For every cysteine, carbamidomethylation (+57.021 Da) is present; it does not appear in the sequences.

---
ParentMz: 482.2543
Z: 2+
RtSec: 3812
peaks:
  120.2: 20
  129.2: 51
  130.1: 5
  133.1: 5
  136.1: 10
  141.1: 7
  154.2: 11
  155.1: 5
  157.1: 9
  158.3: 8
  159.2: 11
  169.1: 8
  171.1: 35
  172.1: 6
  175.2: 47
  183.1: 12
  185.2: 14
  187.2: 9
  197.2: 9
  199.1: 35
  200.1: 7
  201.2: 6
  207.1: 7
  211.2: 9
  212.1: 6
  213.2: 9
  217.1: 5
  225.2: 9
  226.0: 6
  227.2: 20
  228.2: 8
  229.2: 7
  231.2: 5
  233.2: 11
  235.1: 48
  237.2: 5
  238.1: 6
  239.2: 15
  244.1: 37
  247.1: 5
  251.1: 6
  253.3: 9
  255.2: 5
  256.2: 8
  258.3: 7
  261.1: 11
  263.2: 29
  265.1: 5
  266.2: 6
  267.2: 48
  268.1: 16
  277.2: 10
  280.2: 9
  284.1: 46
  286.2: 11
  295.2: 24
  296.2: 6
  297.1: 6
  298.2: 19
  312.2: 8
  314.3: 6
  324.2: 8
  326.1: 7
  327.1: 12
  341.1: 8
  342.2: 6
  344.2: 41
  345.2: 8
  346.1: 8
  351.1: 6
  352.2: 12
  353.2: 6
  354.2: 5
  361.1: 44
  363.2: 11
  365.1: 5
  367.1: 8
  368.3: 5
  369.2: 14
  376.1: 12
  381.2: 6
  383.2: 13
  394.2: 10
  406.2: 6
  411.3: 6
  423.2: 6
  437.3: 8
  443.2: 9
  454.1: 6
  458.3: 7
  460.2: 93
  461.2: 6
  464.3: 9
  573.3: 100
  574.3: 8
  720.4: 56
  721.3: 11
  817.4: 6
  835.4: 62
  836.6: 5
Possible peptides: {"KDM[+15.9949]LERR": "99%"}
Chemical formula: C38H70N14O13S
Theoretical neutral mass: 962.4967 Da
Precursor error: -2.8 ppm
Cleavages seen: 5 of 6
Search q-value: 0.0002
From protein: Large ribosomal subunit protein bL19m (MRPL19, P49406)
Position in protein: 97-103
Taxon: Homo sapiens
Observed mass: 962.494 Da
Residues whose order the peaks leave open: E5-R6
Peak annotations: y1-H2O 157.1 | y1 175.2 | b2-NH3 227.2 | b2 244.1 | y2-NH3 314.3 | y5++ 361.1 | a3 363.2 | y3 460.2 | y3 M+1 461.2 | y4 573.3 | y4 M+1 574.3 | y5 720.4 | y5 M+1 721.3 | y6-H2O 817.4 | y6 835.4 | y6 M+1 836.6

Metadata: Sample from Homo sapiens. Sample conditions: run type: fraction series; strain: HCCLM3; material: cultured cells; health: hepatocellular carcinoma; medium: DMEM with 10% fetal bovine serum; extract: whole-cell lysate tryptic peptides, high-pH reversed-phase fractionated; fraction: 5. The proteins underwent trypsin digestion. Instrument = Q Exactive HF; fragmentation = HCD. Low-resolution MS/MS; allow 0.5 m/z on fragment masses.